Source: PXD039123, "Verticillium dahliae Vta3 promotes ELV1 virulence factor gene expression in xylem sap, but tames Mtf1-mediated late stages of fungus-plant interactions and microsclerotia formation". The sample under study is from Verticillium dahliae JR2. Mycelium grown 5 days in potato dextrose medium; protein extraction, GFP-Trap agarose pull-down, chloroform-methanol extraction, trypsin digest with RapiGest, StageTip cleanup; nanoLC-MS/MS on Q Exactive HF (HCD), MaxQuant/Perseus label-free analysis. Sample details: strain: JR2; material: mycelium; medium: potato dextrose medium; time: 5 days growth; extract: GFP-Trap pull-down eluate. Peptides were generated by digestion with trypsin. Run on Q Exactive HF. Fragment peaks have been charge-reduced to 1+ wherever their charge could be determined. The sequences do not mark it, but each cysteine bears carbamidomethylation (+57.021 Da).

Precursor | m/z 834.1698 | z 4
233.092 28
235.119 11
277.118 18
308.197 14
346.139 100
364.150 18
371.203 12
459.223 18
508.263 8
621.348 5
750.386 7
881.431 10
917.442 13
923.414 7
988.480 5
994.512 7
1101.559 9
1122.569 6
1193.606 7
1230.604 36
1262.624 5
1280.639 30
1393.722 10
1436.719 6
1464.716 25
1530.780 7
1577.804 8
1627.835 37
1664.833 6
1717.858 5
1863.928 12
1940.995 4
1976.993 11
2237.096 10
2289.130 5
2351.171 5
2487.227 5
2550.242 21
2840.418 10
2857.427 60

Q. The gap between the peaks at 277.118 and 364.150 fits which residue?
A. With a residue mass of 87.032, serine (S) matches the gap of 87.032.

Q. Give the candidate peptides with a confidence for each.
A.
1. (+42.01)-AYSLPPLPYAYDALEPHISAQIMELHHSK (confident)

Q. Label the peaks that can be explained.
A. 371.203 = y3 +HSK, 508.263 = y4 +H, 621.348 = y5 +L, 750.386 = y6 +E, 881.431 = y7 +M, 994.512 = y8 +I, 1122.569 = y9 +Q, 1193.606 = y10 +A, 1280.639 = y11 +S, 1393.722 = y12 +I, 1530.780 = y13 +H, 1627.835 = y14 +P, 1940.995 = y17 +ALE, 2550.242 = y22, 2857.427 = y25 +PPL, 277.118 = b2 +(+42.01)-AY, 364.150 = b3 +S, 1262.624 = y11-H2O, 2840.418 = y25-NH3, 346.139 = b3-H2O, 459.223 = b4-H2O, 235.119 = PH internal, 308.197 = LPP internal

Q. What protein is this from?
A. Superoxide dismutase (BJF96_g6510, A0A2J8FSM9), residues 2 to 30.